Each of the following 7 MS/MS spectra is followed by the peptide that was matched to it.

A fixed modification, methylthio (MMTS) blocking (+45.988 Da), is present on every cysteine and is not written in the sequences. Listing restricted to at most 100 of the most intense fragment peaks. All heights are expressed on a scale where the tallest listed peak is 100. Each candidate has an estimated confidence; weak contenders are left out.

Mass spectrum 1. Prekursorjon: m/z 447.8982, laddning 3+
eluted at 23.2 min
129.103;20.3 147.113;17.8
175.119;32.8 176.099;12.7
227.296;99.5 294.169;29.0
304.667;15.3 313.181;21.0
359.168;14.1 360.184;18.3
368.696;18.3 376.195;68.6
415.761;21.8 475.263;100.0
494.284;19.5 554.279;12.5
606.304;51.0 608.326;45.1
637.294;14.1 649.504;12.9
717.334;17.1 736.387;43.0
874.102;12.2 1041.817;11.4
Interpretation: RHISNQMVSNR, probability 99%
Matched intensity: 65% | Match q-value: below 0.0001 | Neutral mass: 1340.673 Da | Order not shown by the fragments: R1-H2, I3-S4, S9-N10
What each peak is: 175.12 y1, 294.17 b2, 304.67 b5^2, 359.17 y3-NH3, 360.18 b6-NH3^2, 368.70 b6^2, 376.20 y3, 475.26 y4, 494.28 b4, 606.30 y5, 608.33 b5, 717.33 y6-NH3, 736.39 b6

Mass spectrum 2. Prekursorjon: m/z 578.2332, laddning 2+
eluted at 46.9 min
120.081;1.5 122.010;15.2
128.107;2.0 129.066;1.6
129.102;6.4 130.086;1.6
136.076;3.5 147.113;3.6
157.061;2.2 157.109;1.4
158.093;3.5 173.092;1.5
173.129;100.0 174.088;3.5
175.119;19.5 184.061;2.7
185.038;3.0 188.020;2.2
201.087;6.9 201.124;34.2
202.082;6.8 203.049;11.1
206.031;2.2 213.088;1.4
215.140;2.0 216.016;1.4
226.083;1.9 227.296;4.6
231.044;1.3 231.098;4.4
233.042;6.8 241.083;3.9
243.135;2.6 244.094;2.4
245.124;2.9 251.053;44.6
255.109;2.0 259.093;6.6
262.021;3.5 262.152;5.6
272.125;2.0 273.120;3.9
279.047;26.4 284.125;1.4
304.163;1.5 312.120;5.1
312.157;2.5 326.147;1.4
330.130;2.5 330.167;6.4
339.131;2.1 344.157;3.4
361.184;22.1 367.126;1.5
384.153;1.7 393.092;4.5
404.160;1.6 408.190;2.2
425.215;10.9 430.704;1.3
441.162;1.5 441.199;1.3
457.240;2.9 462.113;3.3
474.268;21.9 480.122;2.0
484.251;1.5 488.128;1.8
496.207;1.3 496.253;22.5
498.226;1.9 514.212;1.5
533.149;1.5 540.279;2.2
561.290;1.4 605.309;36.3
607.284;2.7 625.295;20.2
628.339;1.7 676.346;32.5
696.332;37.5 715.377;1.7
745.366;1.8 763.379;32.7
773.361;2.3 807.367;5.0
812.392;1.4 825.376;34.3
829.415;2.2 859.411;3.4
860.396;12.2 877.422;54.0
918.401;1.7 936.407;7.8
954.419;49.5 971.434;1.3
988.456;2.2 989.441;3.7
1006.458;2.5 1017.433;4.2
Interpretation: CENSAMLGER, probability 99%
Matched intensity: 45% | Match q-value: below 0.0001 | Neutral mass: 1154.452 Da | Order not shown by the fragments: none
What each peak is: 122.01 a1, 157.11 y1-H2O, 158.09 y1-NH3, 174.09 internal-NS-CO, 175.12 y1, 202.08 internal-NS, 226.08 internal-EN-H2O, 244.09 internal-EN, 251.05 a2, 255.11 internal-NSA-H2O, 273.12 internal-NSA, 279.05 b2, 304.16 y2, 330.17 y6-NH3^2, 344.16 y3-NH3, 361.18 y3, 393.09 b3, 404.16 internal-NSAM, 430.70 y8-NH3^2, 457.24 y4-NH3, 462.11 b4-H2O, 474.27 y4, 480.12 b4, 533.15 b5-H2O, 605.31 y5, 676.35 y6, 745.37 y7-H2O, 763.38 y7, 859.41 y8-H2O, 860.40 y8-NH3, 877.42 y8, 988.46 y9-H2O, 989.44 y9-NH3, 1006.46 y9

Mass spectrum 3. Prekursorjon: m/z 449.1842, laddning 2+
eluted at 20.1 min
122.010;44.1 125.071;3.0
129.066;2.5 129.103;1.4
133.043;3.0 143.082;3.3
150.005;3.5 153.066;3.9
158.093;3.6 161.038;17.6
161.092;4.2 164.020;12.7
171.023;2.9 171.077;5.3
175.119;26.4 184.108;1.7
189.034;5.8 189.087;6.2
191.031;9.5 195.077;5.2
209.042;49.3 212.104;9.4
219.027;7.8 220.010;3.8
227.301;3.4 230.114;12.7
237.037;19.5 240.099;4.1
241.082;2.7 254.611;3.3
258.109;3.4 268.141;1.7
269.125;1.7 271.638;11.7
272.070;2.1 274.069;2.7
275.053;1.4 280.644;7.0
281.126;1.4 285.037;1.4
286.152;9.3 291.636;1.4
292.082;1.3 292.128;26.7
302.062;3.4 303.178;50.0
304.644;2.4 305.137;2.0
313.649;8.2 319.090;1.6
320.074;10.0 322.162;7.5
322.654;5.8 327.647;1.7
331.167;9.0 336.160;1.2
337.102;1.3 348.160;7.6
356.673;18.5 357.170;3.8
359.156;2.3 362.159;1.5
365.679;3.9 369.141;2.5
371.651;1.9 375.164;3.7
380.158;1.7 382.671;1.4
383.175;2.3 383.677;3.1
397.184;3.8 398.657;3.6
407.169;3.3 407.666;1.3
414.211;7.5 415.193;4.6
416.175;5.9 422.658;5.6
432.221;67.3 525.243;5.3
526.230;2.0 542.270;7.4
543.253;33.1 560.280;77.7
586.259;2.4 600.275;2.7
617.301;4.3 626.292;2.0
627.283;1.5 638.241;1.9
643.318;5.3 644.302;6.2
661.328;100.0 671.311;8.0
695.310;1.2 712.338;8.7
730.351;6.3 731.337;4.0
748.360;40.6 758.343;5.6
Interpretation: CSTQEQR, probability 90%
Matched intensity: 71% | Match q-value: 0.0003 | Neutral mass: 896.354 Da | Order not shown by the fragments: none
What each peak is: 122.01 a1, 158.09 y1-NH3, 161.09 internal-ST-CO, 171.08 internal-ST-H2O, 175.12 y1, 189.09 internal-ST, 209.04 a2, 212.10 internal-TQ-H2O, 219.03 b2-H2O, 230.11 internal-TQ, 237.04 b2, 240.10 internal-QE-H2O, 258.11 internal-QE, 271.64 y4-H2O^2, 280.64 y4^2, 286.15 y2-NH3, 303.18 y2, 320.07 b3-H2O, 322.16 y5-H2O^2, 322.65 y5-NH3^2, 331.17 y5^2, 359.16 internal-TQE, 365.68 y6-H2O^2, 414.21 y3-H2O, 415.19 y3-NH3, 432.22 y3, 542.27 y4-H2O, 543.25 y4-NH3, 560.28 y4, 643.32 y5-H2O, 644.30 y5-NH3, 661.33 y5, 730.35 y6-H2O, 731.34 y6-NH3, 748.36 y6

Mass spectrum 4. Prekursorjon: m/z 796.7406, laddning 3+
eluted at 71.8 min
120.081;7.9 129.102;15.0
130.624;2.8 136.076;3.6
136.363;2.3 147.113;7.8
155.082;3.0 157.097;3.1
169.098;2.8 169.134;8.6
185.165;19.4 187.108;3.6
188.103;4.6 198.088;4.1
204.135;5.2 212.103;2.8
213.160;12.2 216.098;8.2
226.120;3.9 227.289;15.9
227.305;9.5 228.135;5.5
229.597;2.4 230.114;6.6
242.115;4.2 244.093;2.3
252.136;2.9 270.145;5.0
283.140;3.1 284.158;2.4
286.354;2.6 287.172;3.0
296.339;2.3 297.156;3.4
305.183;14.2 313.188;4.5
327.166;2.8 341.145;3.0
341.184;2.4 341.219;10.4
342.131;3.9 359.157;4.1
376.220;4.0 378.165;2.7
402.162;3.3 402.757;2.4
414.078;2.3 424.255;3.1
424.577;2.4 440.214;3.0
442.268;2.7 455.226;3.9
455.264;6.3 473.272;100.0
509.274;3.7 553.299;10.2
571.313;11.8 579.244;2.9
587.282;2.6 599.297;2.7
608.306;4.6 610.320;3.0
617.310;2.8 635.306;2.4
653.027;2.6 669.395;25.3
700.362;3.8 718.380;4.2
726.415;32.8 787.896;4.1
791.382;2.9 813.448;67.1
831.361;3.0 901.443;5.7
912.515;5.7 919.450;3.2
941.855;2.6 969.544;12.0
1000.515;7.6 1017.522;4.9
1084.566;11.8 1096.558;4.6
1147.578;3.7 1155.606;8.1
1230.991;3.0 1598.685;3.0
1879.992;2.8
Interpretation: IVQTEFGGSVNTADGVSGPVPATGK, probability 99%
Matched intensity: 77% | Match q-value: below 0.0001 | Neutral mass: 2387.200 Da | Order not shown by the fragments: I1-V2, G7-S9, V10-T12, P19-V20
What each peak is: 120.08 immonium F, 129.10 y1-H2O, 147.11 y1, 155.08 internal-GP, 157.10 internal-GV, 169.10 internal-PA, 185.17 a2, 187.11 y2-NH3, 188.10 internal-NT-CO, 198.09 internal-NT-H2O, 204.14 y2, 212.10 internal-QT-H2O, 213.16 b2, 216.10 internal-NT, 228.14 y5-H2O^2, 230.11 internal-QT, 242.12 internal-SGP, 244.09 internal-ADG, 252.14 internal-PAT-H2O, 270.15 internal-PAT, 287.17 y3-H2O, 305.18 y3, 327.17 internal-PATG, 341.15 internal-QTE-H2O, 341.18 internal-VSGP, 341.22 b3, 359.16 internal-QTE, 376.22 y4, 378.17 internal-TEF, 402.16 internal-NTAD, 424.26 b4-H2O, 442.27 b4, 455.26 y5-H2O, 473.27 y5, 553.30 b5-H2O, 571.31 b5, 669.40 y7, 700.36 b6-H2O, 718.38 b6, 726.42 y8, 813.45 y9, 901.44 b9-H2O, 912.52 y10, 919.45 b9, 969.54 y11, 1000.52 b10-H2O, 1084.57 y12, 1155.61 y13

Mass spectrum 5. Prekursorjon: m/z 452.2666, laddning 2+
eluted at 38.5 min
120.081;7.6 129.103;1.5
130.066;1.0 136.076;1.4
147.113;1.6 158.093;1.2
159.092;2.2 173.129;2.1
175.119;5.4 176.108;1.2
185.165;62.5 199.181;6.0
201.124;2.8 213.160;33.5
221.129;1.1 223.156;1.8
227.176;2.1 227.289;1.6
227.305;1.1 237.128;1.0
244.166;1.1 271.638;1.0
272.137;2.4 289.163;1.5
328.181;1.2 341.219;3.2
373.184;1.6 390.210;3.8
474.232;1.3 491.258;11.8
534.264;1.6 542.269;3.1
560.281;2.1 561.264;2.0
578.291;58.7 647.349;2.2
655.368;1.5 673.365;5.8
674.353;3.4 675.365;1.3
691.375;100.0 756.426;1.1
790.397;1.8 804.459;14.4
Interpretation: VLLSTTNR, probability 99%
Matched intensity: 89% | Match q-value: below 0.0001 | Neutral mass: 902.519 Da | Order not shown by the fragments: none
What each peak is: 158.09 y1-NH3, 173.13 internal-LS-CO, 175.12 y1, 185.17 a2, 199.18 internal-LL-CO, 201.12 internal-LS, 213.16 b2, 227.18 internal-LL, 237.13 y4-H2O^2, 272.14 y2-NH3, 289.16 y2, 373.18 y3-NH3, 390.21 y3, 474.23 y4-NH3, 491.26 y4, 560.28 y5-H2O, 561.26 y5-NH3, 578.29 y5, 673.37 y6-H2O, 674.35 y6-NH3, 691.38 y6, 804.46 y7

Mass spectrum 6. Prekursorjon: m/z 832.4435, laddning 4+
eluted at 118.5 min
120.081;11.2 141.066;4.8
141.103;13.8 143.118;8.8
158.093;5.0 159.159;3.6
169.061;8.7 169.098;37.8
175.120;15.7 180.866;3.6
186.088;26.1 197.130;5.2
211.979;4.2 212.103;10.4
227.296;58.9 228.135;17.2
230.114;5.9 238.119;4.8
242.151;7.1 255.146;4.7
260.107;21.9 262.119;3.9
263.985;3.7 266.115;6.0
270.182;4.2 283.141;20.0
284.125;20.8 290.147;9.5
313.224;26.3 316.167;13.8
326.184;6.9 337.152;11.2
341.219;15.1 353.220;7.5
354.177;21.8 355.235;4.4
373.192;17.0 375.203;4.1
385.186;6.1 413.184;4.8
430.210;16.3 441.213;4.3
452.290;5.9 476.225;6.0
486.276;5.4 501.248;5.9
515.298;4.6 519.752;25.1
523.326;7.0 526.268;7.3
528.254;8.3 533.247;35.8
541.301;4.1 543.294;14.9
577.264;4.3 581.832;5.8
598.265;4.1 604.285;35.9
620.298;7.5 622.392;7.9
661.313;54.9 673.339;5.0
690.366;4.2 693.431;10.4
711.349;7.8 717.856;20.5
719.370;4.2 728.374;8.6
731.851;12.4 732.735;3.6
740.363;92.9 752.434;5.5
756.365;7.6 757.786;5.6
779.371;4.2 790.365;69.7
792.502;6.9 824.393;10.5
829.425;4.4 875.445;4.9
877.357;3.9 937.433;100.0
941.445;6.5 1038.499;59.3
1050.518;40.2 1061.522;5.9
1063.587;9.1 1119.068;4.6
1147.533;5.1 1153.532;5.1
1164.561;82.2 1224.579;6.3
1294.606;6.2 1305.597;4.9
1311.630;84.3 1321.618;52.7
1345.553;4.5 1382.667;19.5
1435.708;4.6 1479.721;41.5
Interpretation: LGGIPVGVVAVETQTVMQIIPADPGQLDSHER, probability 90%
Matched intensity: 28% | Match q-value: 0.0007 | Neutral mass: 3325.745 Da | Order not shown by the fragments: L1-G3, P5-V8, A10-I19, P21-A22, G25-Q26, L27-D28, S29-E31
What each peak is: 143.12 a2, 158.09 y1-NH3, 175.12 y1, 228.14 b3, 270.18 internal-VVA, 283.14 internal-PGQ, 284.13 internal-PAD, 313.22 a4, 341.22 b4, 353.22 internal-PVGV, 355.24 internal-QII, 373.19 internal-MQI, 452.29 internal-QIIP, 486.28 internal-MQII, 519.75 y9^2, 523.33 internal-PVGVVA, 528.25 y4, 577.26 y10^2, 661.31 y12^2, 693.43 b8, 717.86 y13^2, 756.37 y6, 792.50 b9, 829.43 y15-H2O^2, 941.45 y8, 1038.50 y9, 1153.53 y10, 1321.62 y12

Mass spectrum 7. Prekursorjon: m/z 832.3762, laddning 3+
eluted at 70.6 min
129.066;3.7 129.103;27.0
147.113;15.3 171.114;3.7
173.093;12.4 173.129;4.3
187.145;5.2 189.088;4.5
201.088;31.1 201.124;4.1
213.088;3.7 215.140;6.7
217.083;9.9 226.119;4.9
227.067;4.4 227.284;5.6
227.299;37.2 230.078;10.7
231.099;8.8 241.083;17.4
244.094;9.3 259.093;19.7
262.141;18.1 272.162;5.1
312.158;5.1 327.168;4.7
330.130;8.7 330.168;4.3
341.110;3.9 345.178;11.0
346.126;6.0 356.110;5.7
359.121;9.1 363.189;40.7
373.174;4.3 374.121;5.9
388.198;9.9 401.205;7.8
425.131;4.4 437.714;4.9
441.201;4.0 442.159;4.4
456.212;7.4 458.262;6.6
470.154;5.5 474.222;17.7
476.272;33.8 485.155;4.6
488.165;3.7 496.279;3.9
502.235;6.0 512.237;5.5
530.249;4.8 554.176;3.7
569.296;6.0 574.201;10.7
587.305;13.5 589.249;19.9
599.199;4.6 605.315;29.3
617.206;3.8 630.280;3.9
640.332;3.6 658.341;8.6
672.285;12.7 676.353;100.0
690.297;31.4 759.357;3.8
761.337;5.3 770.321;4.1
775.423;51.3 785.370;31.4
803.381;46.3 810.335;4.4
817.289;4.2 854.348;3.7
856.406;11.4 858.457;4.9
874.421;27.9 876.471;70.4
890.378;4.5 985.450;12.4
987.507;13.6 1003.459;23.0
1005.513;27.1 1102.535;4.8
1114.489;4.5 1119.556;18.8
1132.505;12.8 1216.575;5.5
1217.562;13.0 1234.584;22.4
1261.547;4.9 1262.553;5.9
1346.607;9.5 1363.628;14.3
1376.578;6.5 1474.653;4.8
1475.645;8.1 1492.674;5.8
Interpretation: TDKEDTIAEEEDNETVAELTDK, probability 99%
Matched intensity: 87% | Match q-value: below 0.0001 | Neutral mass: 2494.107 Da | Order not shown by the fragments: T1-D2
What each peak is: 129.10 y1-H2O, 147.11 y1, 171.11 internal-VA, 173.09 b3^2, 173.13 internal-TV-CO, 187.15 internal-TI-CO, 189.09 a2, 201.09 internal-AE, 201.12 internal-TV, 213.09 internal-ET-H2O, 215.14 internal-TI, 217.08 b2, 230.08 internal-DN, 231.10 internal-ET, 241.08 internal-EE-H2O, 244.09 internal-NE, 259.09 internal-EE, 262.14 y2, 272.16 internal-TVA, 327.17 b3-H2O, 330.13 internal-AEE, 330.17 y6-NH3^2, 341.11 internal-EDN-H2O, 345.18 b3, 346.13 internal-EDT, 356.11 internal-EED-H2O, 359.12 internal-EDN, 363.19 y3, 373.17 internal-DKE, 374.12 internal-EED, 401.21 internal-DTIA, 437.71 b8^2, 456.21 b4-H2O, 458.26 y4-H2O, 474.22 b4, 476.27 y4, 488.17 internal-EEDN, 502.24 b9^2, 587.31 y5-H2O, 589.25 b5, 605.32 y5, 658.34 y6-H2O, 672.29 b6-H2O, 676.35 y6, 690.30 b6, 775.42 y7, 785.37 b7-H2O, 803.38 b7, 810.34 b14^2, 856.41 b8-H2O, 858.46 y8-H2O, 874.42 b8, 876.47 y8, 985.45 b9-H2O, 987.51 y9-H2O, 1003.46 b9, 1005.51 y9, 1102.54 y10-NH3, 1114.49 b10-H2O, 1119.56 y10, 1132.51 b10, 1216.58 y11-H2O, 1217.56 y11-NH3, 1234.58 y11, 1261.55 b11, 1262.55 b11 isotope, 1346.61 y12-NH3, 1363.63 y12, 1376.58 b12, 1474.65 y13-H2O, 1475.65 y13-NH3, 1492.67 y13

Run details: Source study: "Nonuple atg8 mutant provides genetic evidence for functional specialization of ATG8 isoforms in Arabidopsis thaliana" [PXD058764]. The sample is from Arabidopsis thaliana. Experimental condition: strain: Col-0; material: seedlings, 7-day-old; extract: streptavidin pull-down of biotinylated proteins, on-bead trypsin digest. Cleaved with trypsin. Setup: Orbitrap Exploris 480, HCD.